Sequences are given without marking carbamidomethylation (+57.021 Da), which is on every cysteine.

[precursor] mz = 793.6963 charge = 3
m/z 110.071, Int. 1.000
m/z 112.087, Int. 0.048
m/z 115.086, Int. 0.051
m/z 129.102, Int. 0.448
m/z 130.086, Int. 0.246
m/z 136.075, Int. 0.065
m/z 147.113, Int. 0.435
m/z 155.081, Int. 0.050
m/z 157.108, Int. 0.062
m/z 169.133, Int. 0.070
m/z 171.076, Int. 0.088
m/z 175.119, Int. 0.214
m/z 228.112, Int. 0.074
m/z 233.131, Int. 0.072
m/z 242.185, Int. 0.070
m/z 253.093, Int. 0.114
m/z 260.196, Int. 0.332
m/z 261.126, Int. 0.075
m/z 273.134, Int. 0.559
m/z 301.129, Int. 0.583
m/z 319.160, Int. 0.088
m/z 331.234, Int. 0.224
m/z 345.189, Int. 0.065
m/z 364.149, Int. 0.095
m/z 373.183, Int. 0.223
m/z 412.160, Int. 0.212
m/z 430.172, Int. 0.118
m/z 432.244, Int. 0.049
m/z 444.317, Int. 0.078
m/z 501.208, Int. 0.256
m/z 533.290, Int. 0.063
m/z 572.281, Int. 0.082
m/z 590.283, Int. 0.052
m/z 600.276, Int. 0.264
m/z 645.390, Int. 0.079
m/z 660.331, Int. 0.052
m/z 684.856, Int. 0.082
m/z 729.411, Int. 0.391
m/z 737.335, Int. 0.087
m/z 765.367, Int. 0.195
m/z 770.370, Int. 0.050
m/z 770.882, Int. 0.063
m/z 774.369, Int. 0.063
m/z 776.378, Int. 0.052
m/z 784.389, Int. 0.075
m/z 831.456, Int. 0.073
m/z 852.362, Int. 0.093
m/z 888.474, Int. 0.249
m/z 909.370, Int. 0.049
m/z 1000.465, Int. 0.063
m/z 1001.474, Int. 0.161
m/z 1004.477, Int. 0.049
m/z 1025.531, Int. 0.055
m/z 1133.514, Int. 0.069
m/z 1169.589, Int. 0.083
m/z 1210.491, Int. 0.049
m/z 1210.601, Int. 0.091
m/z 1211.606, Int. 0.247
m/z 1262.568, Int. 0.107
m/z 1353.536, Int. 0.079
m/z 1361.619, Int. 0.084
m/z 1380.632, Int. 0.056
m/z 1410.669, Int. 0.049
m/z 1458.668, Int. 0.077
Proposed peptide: HYEAVHDAGNDSGHGGESNLALK picked at isotope +1 (moderate); or HYEAVHDAGN[Deamidated]DSGHGGESNLALK (very weak)
Either deamidation, or the instrument picked a heavier isotope.
Source protein: Early endosome antigen 1 (EEA1, Q15075)
Position in protein: 59-81
Explained peaks, taking the likeliest candidate:
m/z 110.071, Int. 1.000 (immonium H)
m/z 112.087, Int. 0.048 (none)
m/z 115.086, Int. 0.051 (none)
m/z 129.102, Int. 0.448 (y1-H2O)
m/z 130.086, Int. 0.246 (y1-NH3)
m/z 136.075, Int. 0.065 (immonium Y)
m/z 147.113, Int. 0.435 (y1)
m/z 155.081, Int. 0.050 (none)
m/z 157.108, Int. 0.062 (none)
m/z 169.133, Int. 0.070 (none)
m/z 171.076, Int. 0.088 (none)
m/z 175.119, Int. 0.214 (none)
m/z 228.112, Int. 0.074 (none)
m/z 233.131, Int. 0.072 (none)
m/z 242.185, Int. 0.070 (y2-H2O)
m/z 253.093, Int. 0.114 (int. HD)
m/z 260.196, Int. 0.332 (y2)
m/z 261.126, Int. 0.075 (none)
m/z 273.134, Int. 0.559 (a2)
m/z 301.129, Int. 0.583 (b2)
m/z 319.160, Int. 0.088 (none)
m/z 331.234, Int. 0.224 (y3)
m/z 345.189, Int. 0.065 (none)
m/z 364.149, Int. 0.095 (int. YEA)
m/z 373.183, Int. 0.223 (none)
m/z 412.160, Int. 0.212 (b3-H2O)
m/z 430.172, Int. 0.118 (b3)
m/z 432.244, Int. 0.049 (none)
m/z 444.317, Int. 0.078 (y4)
m/z 501.208, Int. 0.256 (b4)
m/z 533.290, Int. 0.063 (none)
m/z 572.281, Int. 0.082 (a5)
m/z 590.283, Int. 0.052 (none)
m/z 600.276, Int. 0.264 (b5)
m/z 645.390, Int. 0.079 (y6)
m/z 660.331, Int. 0.052 (none)
m/z 684.856, Int. 0.082 (none)
m/z 729.411, Int. 0.391 (none)
m/z 737.335, Int. 0.087 (b6)
m/z 765.367, Int. 0.195 (none)
m/z 770.370, Int. 0.050 (none)
m/z 770.882, Int. 0.063 (none)
m/z 774.369, Int. 0.063 (none)
m/z 776.378, Int. 0.052 (none)
m/z 784.389, Int. 0.075 (none)
m/z 831.456, Int. 0.073 (y8)
m/z 852.362, Int. 0.093 (b7)
m/z 888.474, Int. 0.249 (y9)
m/z 909.370, Int. 0.049 (none)
m/z 1000.465, Int. 0.063 (none)
m/z 1001.474, Int. 0.161 (none)
m/z 1004.477, Int. 0.049 (none)
m/z 1025.531, Int. 0.055 (y10)
m/z 1133.514, Int. 0.069 (none)
m/z 1169.589, Int. 0.083 (y12)
m/z 1210.491, Int. 0.049 (none)
m/z 1210.601, Int. 0.091 (none)
m/z 1211.606, Int. 0.247 (none)
m/z 1262.568, Int. 0.107 (none)
m/z 1353.536, Int. 0.079 (b13)
m/z 1361.619, Int. 0.084 (none)
m/z 1380.632, Int. 0.056 (none)
m/z 1410.669, Int. 0.049 (none)
m/z 1458.668, Int. 0.077 (none)

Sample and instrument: The sample was obtained from Homo sapiens. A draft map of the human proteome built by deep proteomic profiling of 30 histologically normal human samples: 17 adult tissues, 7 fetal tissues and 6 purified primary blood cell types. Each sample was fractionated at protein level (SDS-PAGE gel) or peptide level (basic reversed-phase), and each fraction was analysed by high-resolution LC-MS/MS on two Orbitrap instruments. Sample conditions: clinical group: histologically normal; time: adult; material: rectum; extract: basic reversed-phase peptide fractionation; method: basic reversed-phase fractionation, LTQ Orbitrap Elite; fraction: 19. Enzyme used for proteolysis: trypsin. Method used for fragmentation: HCD.